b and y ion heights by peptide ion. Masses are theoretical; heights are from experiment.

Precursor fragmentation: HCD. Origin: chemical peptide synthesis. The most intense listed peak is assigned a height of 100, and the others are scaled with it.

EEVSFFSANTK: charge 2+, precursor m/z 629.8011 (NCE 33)
1) mz 147.113 abund 7 <y1>
2) mz 248.160 abund 13 <y2>
3) mz 259.092 abund 93 <b2>
4) mz 334.174 abund 3 <y6++>
5) mz 358.161 abund 8 <b3>
6) mz 362.203 abund 25 <y3>
7) mz 407.708 abund 3 <y7++>
8) mz 433.241 abund 23 <y4>
9) mz 445.193 abund 3 <b4>
10) mz 520.273 abund 70 <y5>
11) mz 592.261 abund 1 <b5>
12) mz 667.341 abund 99 <y6>
13) mz 814.409 abund 50 <y7>
14) mz 901.441 abund 100 <y8>
15) mz 1000.510 abund 35 <y9>
16) mz 1129.552 abund 2 <y10>

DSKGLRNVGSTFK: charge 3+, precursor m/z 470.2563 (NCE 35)
1) mz 147.113 abund 38 <y1>
2) mz 203.066 abund 4 <b2>
3) mz 294.181 abund 15 <y2>
4) mz 329.188 abund 2 <b6++>
5) mz 386.209 abund 4 <b7++>
6) mz 388.183 abund 1 <b4>
7) mz 395.229 abund 4 <y3>
8) mz 435.743 abund 3 <b8++>
9) mz 454.751 abund 4 <y8++>
10) mz 464.254 abund 10 <b9++>
11) mz 482.261 abund 3 <y4>
12) mz 501.267 abund 2 <b5>
13) mz 507.770 abund 4 <b10++>
14) mz 511.293 abund 7 <y9++>
15) mz 539.282 abund 13 <y5>
16) mz 539.804 abund 100 <y10++>
17) mz 558.294 abund 4 <b11++>
18) mz 603.851 abund 26 <y11++>
19) mz 638.351 abund 3 <y6>
20) mz 647.367 abund 7 <y12++>
21) mz 752.394 abund 2 <y7>
22) mz 927.501 abund 2 <b9>
23) mz 1014.533 abund 3 <b10>
24) mz 1115.580 abund 3 <b11>

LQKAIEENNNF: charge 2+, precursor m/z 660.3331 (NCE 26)
1) mz 166.086 abund 22 <y1>
2) mz 242.150 abund 87 <b2>
3) mz 280.129 abund 46 <y2>
4) mz 370.245 abund 20 <b3>
5) mz 394.172 abund 15 <y3>
6) mz 441.282 abund 36 <b4>
7) mz 508.215 abund 21 <y4>
8) mz 520.772 abund 25 <b9++>
9) mz 554.366 abund 100 <b5>
10) mz 577.794 abund 67 <b10++>
11) mz 603.791 abund 5 <y10++>
12) mz 637.258 abund 18 <y5>
13) mz 683.409 abund 51 <b6>
14) mz 766.300 abund 44 <y6>
15) mz 812.451 abund 38 <b7>
16) mz 879.384 abund 12 <y7>
17) mz 926.494 abund 21 <b8>
18) mz 950.421 abund 11 <y8>
19) mz 1040.537 abund 41 <b9>
20) mz 1078.516 abund 60 <y9>
21) mz 1154.580 abund 14 <b10>
22) mz 1206.575 abund 8 <y10>

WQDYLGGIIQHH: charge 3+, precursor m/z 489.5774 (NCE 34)
1) mz 147.071 abund 1 <y2++>
2) mz 156.077 abund 100 <y1>
3) mz 211.101 abund 1 <y3++>
4) mz 267.643 abund 36 <y4++>
5) mz 293.136 abund 83 <y2>
6) mz 315.145 abund 29 <b2>
7) mz 324.185 abund 9 <y5++>
8) mz 352.696 abund 12 <y6++>
9) mz 381.206 abund 20 <y7++>
10) mz 421.194 abund 40 <y3>
11) mz 430.172 abund 37 <b3>
12) mz 437.748 abund 10 <y8++>
13) mz 519.280 abund 2 <y9++>
14) mz 534.278 abund 88 <y4>
15) mz 576.793 abund 2 <y10++>
16) mz 593.235 abund 22 <b4>
17) mz 640.823 abund 1 <y11++>
18) mz 647.362 abund 9 <y5>
19) mz 704.384 abund 18 <y6>
20) mz 706.320 abund 1 <b5>
21) mz 761.405 abund 60 <y7>
22) mz 820.362 abund 6 <b7>
23) mz 874.489 abund 9 <y8>
24) mz 933.446 abund 1 <b8>
25) mz 1037.553 abund 2 <y9>
26) mz 1152.580 abund 1 <y10>

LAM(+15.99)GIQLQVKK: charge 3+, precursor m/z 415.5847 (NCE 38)
1) mz 147.113 abund 100 <y1>
2) mz 185.128 abund 45 <b2>
3) mz 275.208 abund 65 <y2>
4) mz 374.276 abund 33 <y3>
5) mz 389.185 abund 26 <b4>
6) mz 502.269 abund 36 <b5>
7) mz 502.335 abund 15 <y4>
8) mz 530.813 abund 12 <y9++>
9) mz 566.331 abund 12 <y10++>
10) mz 615.419 abund 22 <y5>
11) mz 743.477 abund 24 <y6>
12) mz 913.583 abund 22 <y8>

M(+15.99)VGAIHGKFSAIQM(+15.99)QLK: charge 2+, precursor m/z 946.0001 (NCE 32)
1) mz 147.113 abund 29 <y1>
2) mz 247.111 abund 58 <b2>
3) mz 260.197 abund 37 <y2>
4) mz 304.133 abund 58 <b3>
5) mz 375.170 abund 100 <b4>
6) mz 388.255 abund 28 <y3>
7) mz 488.254 abund 26 <b5>
8) mz 535.291 abund 41 <y4>
9) mz 625.313 abund 47 <b6>
10) mz 663.349 abund 32 <y5>
11) mz 702.377 abund 19 <y12++>
12) mz 810.429 abund 20 <b8>
13) mz 847.471 abund 15 <y7>
14) mz 872.482 abund 17 <y16++>
15) mz 1081.571 abund 31 <y9>
16) mz 1228.651 abund 13 <b12>
17) mz 1266.688 abund 27 <y11>
18) mz 1403.746 abund 18 <y12>

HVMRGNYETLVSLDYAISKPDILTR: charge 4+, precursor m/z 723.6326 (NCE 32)
1) mz 175.119 abund 24 <y1>
2) mz 237.135 abund 17 <b2>
3) mz 494.227 abund 40 <b8++>
4) mz 502.335 abund 23 <y4>
5) mz 544.751 abund 45 <b9++>
6) mz 601.293 abund 51 <b10++>
7) mz 638.867 abund 20 <y11++>
8) mz 650.827 abund 37 <b11++>
9) mz 694.343 abund 15 <b12++>
10) mz 695.341 abund 27 <b6>
11) mz 696.380 abund 25 <y12++>
12) mz 714.414 abund 100 <y6>
13) mz 796.438 abund 20 <y14++>
14) mz 808.398 abund 58 <b14++>
15) mz 842.509 abund 17 <y7>
16) mz 929.541 abund 48 <y8>
17) mz 1042.625 abund 25 <y9>

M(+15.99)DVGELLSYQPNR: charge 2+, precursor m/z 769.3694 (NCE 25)
1) mz 175.119 abund 4 <y1>
2) mz 263.070 abund 48 <b2>
3) mz 289.162 abund 2 <y2>
4) mz 362.138 abund 72 <b3>
5) mz 386.215 abund 82 <y3>
6) mz 419.159 abund 7 <b4>
7) mz 514.273 abund 35 <y4>
8) mz 548.202 abund 22 <b5>
9) mz 588.804 abund 1 <y10++>
10) mz 638.338 abund 4 <y11++>
11) mz 661.286 abund 29 <b6>
12) mz 677.337 abund 30 <y5>
13) mz 764.369 abund 100 <y6>
14) mz 774.370 abund 24 <b7>
15) mz 861.402 abund 7 <b8>
16) mz 877.453 abund 67 <y7>
17) mz 990.537 abund 42 <y8>
18) mz 1024.466 abund 4 <b9>
19) mz 1119.579 abund 14 <y9>
20) mz 1152.524 abund 13 <b10>
21) mz 1176.601 abund 79 <y10>
22) mz 1249.577 abund 1 <b11>
23) mz 1275.669 abund 14 <y11>
24) mz 1363.620 abund 1 <b12>
25) mz 1390.696 abund 3 <y12>

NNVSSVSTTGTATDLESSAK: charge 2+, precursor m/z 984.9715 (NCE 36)
1) mz 147.113 abund 7 <y1>
2) mz 218.150 abund 5 <y2>
3) mz 229.093 abund 100 <b2>
4) mz 305.182 abund 5 <y3>
5) mz 328.162 abund 42 <b3>
6) mz 392.214 abund 24 <y4>
7) mz 415.194 abund 4 <b4>
8) mz 502.226 abund 3 <b5>
9) mz 521.257 abund 13 <y5>
10) mz 634.341 abund 16 <y6>
11) mz 749.368 abund 12 <y7>
12) mz 850.415 abund 11 <y8>
13) mz 921.452 abund 11 <y9>
14) mz 1022.500 abund 5 <y10>
15) mz 1079.521 abund 13 <y11>
16) mz 1180.569 abund 8 <y12>
17) mz 1281.617 abund 6 <y13>
18) mz 1368.649 abund 13 <y14>
19) mz 1467.717 abund 4 <y15>

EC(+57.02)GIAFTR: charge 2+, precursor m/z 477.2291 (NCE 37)
1) mz 175.119 abund 24 <y1>
2) mz 276.167 abund 15 <y2>
3) mz 290.081 abund 5 <b2>
4) mz 347.102 abund 4 <b3>
5) mz 412.708 abund 1 <y7++>
6) mz 423.235 abund 28 <y3>
7) mz 494.272 abund 100 <y4>
8) mz 607.356 abund 15 <y5>
9) mz 664.378 abund 84 <y6>
10) mz 824.408 abund 6 <y7>

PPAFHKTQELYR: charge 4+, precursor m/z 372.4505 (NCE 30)
1) mz 175.119 abund 33 <y1>
2) mz 195.113 abund 7 <b2>
3) mz 275.642 abund 3 <b5++>
4) mz 338.182 abund 100 <y2>
5) mz 339.690 abund 2 <b6++>
6) mz 346.179 abund 2 <b9+++>
7) mz 358.861 abund 2 <y8+++>
8) mz 390.214 abund 2 <b7++>
9) mz 407.884 abund 2 <y9+++>
10) mz 413.218 abund 9 <b4>
11) mz 431.563 abund 2 <y10+++>
12) mz 451.266 abund 44 <y3>
13) mz 454.243 abund 8 <b8++>
14) mz 463.914 abund 10 <y11+++>
15) mz 469.259 abund 7 <y7++>
16) mz 518.764 abund 3 <b9++>
17) mz 537.788 abund 22 <y8++>
18) mz 550.277 abund 10 <b5>
19) mz 580.309 abund 18 <y4>
20) mz 611.322 abund 9 <y9++>
21) mz 646.841 abund 14 <y10++>
22) mz 678.372 abund 2 <b6>
23) mz 708.367 abund 11 <y5>
24) mz 809.415 abund 24 <y6>
25) mz 937.510 abund 15 <y7>
26) mz 1074.569 abund 1 <y8>

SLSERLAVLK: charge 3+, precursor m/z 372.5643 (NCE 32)
1) mz 147.113 abund 100 <y1>
2) mz 201.123 abund 24 <b2>
3) mz 260.197 abund 41 <y2>
4) mz 350.247 abund 6 <y6++>
5) mz 359.265 abund 6 <y3>
6) mz 414.769 abund 2 <y7++>
7) mz 430.302 abund 2 <y4>
8) mz 458.285 abund 73 <y8++>
9) mz 514.827 abund 8 <y9++>
10) mz 543.386 abund 4 <y5>
11) mz 573.299 abund 2 <b5>
12) mz 699.488 abund 2 <y6>
13) mz 757.420 abund 3 <b7>
14) mz 915.562 abund 2 <y8>